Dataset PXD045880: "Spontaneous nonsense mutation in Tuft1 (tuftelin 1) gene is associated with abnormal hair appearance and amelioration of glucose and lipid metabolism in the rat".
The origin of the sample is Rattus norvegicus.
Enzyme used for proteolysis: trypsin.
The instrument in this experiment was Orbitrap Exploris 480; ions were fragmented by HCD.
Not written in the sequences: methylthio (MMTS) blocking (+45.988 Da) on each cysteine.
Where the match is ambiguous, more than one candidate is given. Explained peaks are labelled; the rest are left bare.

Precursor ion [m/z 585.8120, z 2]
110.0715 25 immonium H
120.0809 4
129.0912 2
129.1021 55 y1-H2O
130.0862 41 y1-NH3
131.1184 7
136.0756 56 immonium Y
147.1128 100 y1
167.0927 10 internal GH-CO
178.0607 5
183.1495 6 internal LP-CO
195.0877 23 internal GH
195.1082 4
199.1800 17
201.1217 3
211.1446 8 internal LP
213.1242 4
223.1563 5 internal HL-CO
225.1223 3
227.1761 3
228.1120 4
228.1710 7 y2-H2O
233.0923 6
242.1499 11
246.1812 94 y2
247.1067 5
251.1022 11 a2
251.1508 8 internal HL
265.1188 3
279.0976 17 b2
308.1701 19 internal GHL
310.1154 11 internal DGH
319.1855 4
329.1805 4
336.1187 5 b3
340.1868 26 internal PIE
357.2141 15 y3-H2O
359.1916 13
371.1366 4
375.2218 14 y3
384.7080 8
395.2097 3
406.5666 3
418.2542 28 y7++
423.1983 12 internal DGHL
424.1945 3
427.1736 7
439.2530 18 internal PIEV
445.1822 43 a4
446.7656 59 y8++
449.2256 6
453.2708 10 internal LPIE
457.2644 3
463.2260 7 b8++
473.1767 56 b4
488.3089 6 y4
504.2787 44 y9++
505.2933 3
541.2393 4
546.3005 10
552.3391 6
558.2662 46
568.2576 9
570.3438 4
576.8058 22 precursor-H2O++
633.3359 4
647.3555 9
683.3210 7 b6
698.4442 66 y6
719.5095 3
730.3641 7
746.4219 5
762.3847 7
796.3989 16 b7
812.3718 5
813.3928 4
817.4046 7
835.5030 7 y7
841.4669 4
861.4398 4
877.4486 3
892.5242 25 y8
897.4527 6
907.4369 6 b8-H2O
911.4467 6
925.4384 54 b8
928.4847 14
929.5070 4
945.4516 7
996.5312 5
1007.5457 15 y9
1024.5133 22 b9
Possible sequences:
1) YDGHLPIEVK | 98%
Molecular formula: C54H83N13O16
Error: +1.2 ppm
Intensity explained: 77%
Bonds covered: 8 of 9
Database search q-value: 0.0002
Species: Rattus norvegicus
Precursor neutral mass: 1169.609 Da